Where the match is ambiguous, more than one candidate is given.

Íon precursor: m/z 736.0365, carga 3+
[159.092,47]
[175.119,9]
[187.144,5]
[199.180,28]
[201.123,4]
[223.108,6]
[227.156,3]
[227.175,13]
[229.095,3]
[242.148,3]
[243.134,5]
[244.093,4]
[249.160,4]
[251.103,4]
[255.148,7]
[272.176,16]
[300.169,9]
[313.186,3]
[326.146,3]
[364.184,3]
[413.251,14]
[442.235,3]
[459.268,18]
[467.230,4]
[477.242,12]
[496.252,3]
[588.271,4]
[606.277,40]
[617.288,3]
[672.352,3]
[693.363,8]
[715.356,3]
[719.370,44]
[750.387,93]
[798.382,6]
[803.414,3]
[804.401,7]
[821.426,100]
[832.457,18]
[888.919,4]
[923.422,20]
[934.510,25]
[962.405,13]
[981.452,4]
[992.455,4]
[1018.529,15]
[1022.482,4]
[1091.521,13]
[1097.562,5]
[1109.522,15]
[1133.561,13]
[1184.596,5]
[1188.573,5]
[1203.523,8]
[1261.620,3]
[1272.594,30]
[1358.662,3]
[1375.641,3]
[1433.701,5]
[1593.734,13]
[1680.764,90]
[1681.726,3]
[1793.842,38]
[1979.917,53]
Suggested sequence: LLWISC(+57.02)GDKDWLIENSTR, firm, 99%
PTMs: carbamidomethylation on C6
Monoisotopic mass: 2205.0888 Da
Error: -0.5 ppm
Backbone bonds with an ion: 12 of 17
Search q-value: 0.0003
Protein match: Enterochelin esterase (SAMN05444388_11735, A0A1M5VFJ6)
Organism: Flavobacterium johnsoniae
Order not shown by the fragments: G7-K9, N15-T17
Assignments:
y(1): 175.119
y(4): 477.242
y(5): 606.277
y(6): 719.370
y(7): 832.457
y(8): 1018.529
y(9): 1133.561
y(12): 1433.701
y(13): 1593.734
y(14): 1680.764
y(15): 1793.842
y(16): 1979.917
b(2): 227.175
b(3): 413.251
b(10): 1188.573
y(5)-H2O: 588.271
y(11)-H2O: 1358.662
y(15)-NH3^2: 888.919
y(16)-H2O^2: 981.452
a(2): 199.180
int(IS): 201.123
int(IE): 243.134
int(EN): 244.093
int(LW-CO): 272.176
int(LW): 300.169
imm W: 159.092

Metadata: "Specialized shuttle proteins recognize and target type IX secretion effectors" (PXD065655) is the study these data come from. In terms of species, the sample is from Flavobacterium johnsoniae. Sample conditions: strain: CJ1827 (streptomycin-resistant derivative of ATCC 17061); material: cell lysate; medium: Casitone Yeast Extract (CYE); extract: anti-GFP co-immunoprecipitation after DSSO cross-linking. Cleavage enzyme: trypsin. Instrument | Q Exactive Plus. Where isotope peaks gave a fragment's charge, it was converted to its singly charged m/z.